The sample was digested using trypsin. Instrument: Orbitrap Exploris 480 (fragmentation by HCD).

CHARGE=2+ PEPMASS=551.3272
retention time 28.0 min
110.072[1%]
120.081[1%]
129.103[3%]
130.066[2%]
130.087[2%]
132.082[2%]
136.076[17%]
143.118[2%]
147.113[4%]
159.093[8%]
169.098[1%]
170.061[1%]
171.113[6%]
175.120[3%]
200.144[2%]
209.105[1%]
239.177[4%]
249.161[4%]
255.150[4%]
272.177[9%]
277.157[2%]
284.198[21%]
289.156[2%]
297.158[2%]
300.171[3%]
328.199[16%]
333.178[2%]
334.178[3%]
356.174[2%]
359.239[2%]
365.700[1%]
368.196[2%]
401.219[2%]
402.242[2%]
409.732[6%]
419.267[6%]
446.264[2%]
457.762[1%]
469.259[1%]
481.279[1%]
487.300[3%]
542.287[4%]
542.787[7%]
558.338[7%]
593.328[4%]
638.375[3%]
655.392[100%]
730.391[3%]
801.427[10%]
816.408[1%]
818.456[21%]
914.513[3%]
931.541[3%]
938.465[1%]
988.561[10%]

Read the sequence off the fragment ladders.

The uncharged mass of the precursor at m/z 551.3272 (2+) is 1100.640 Da.

Starting from water plus a proton (19.018), the y series reads from the C-terminus:
y1 175.120: +156.102 = R
y3 359.239: +184.119 = tentatively A + L/I, order unknown
y4 487.300: +128.061 = Q
y5 558.338: +71.038 = A
y6 655.392: +97.054 = P
y7 818.456: +163.064 = Y
y8 931.541: +113.085 = L/I
y9 988.561: +57.020 = G
What is left from the last y ion to MH+: 113.09 = L/I

b ions, from the N-terminus, starting at a proton (1.007):
b2 171.113: +170.106 = tentatively A + V, or G + L/I, order unknown
b3 284.198: +113.085 = L/I

Result: LGLYPAQ<gap 184.119>R, incomplete where a mass is shown. Any L could be I.

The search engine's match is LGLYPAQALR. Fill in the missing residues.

The gap of 184.119 is AL, calculated 184.121.
Whole peptide: calculated 1100.634 Da, measured 1100.640.

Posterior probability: 0.99
Peak assignments: 175.120 is y1, 359.239 is y3, 487.300 is y4, 558.338 is y5, 655.392 is y6, 328.199 is y6^2, 818.456 is y7, 409.732 is y7^2, 931.541 is y8, 988.561 is y9, 171.113 is b2, 284.198 is b3, 801.427 is y7-NH3, 401.219 is y7-NH3^2, 914.513 is y8-NH3, 457.762 is y8-NH3^2, 143.118 is a2, 169.098 is internal PA, 249.161 is internal LY-CO, 277.157 is internal LY, 297.158 is internal PAQ, 334.178 is internal GLY, 368.196 is internal PAQA, 481.279 is internal PAQAL, 136.076 is imm Y
Probably mixed in: WLAHFLGEK [z=2] - 147.113 is y1, 300.171 is b2, 333.178 is y3, 446.264 is y4, 593.328 is y5, 730.391 is y6